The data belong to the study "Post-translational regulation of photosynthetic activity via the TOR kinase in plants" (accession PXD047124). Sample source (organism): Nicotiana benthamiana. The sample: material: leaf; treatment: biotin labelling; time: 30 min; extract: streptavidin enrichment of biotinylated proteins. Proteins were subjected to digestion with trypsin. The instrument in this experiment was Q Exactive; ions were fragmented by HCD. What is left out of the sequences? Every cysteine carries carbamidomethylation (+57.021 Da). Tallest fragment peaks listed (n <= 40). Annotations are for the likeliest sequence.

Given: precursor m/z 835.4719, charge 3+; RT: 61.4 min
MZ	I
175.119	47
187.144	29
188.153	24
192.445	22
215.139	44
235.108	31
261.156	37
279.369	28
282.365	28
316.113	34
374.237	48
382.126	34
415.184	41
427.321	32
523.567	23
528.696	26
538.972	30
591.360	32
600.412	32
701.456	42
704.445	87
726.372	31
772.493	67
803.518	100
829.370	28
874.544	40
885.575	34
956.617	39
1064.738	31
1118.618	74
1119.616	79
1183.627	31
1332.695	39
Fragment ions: internal TL-CO at 187.14, internal TL at 215.14, y2 at 261.16, internal AED at 316.11, y3 at 374.24, internal VAED at 415.18, b5 at 591.36, y5 at 600.41, y6 at 701.46, b6 at 704.45, y7 at 772.49, b7 at 803.52, b8 at 874.54, y8 at 885.58, y9 at 956.62, b10 at 1118.62, b10 M+1 at 1119.62, b12 at 1332.70
Best candidate: [-17.0265]-QRPLLIVAEDVDSEALATLILNK
Confidence: 0.99
Mods: cyclisation to pyroglutamate on the N-terminus
Error: +1.6 ppm
Explained intensity: 67%
Bonds covered: 13 of 22
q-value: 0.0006
Neutral mass: 2503.394 Da
Residues whose order the peaks leave open: Q1-L5, E9-D10, V11-D12, S13-E14, N22-K23